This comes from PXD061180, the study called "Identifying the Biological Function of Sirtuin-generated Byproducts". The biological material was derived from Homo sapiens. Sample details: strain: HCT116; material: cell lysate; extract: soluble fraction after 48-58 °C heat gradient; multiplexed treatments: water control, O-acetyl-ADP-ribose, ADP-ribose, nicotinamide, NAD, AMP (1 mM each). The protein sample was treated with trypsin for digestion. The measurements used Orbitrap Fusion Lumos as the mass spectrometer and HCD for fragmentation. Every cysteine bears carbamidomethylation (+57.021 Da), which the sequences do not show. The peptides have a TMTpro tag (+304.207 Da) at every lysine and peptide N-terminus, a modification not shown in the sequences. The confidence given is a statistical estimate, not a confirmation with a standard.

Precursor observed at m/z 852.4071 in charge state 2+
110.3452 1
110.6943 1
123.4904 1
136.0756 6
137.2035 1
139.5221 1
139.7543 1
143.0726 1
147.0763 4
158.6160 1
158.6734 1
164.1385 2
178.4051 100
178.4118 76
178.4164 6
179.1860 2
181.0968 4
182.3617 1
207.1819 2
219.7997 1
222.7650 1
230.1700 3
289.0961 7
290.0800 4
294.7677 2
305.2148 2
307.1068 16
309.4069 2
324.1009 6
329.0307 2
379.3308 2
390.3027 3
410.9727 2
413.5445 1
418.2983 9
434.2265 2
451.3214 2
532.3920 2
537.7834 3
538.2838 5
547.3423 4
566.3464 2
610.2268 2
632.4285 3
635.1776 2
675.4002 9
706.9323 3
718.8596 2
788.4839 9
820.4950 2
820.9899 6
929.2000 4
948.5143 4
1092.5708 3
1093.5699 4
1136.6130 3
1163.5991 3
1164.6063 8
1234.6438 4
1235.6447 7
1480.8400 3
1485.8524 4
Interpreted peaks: 147.0763 -> y1 +Q; 307.1068 -> y2 +C; 418.2983 -> b1 +I; 547.3423 -> b2 +E; 675.4002 -> b3 +Q; 788.4839 -> b4 +L; 948.5143 -> b5 +C; 1092.5708 -> b7 +SG; 1163.5991 -> b8 +A; 1234.6438 -> b9 +A; 289.0961 -> y2-H2O; 290.0800 -> y2-NH3; 390.3027 -> a1; 136.0756 -> Imm-Y; 305.2148 -> intact tag; 1093.5699 -> b7 isotope
Possible identities:
#1 IEQLCSGAAYCQ [0.99]
PTMs: only the fixed ones
Chemical formula: C65[13C]7H115N17[15N]2O24S2
Cleavages seen: 10 of 11
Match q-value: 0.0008
Precursor neutral mass: 1702.800 Da
Order not shown by the fragments: S6-G7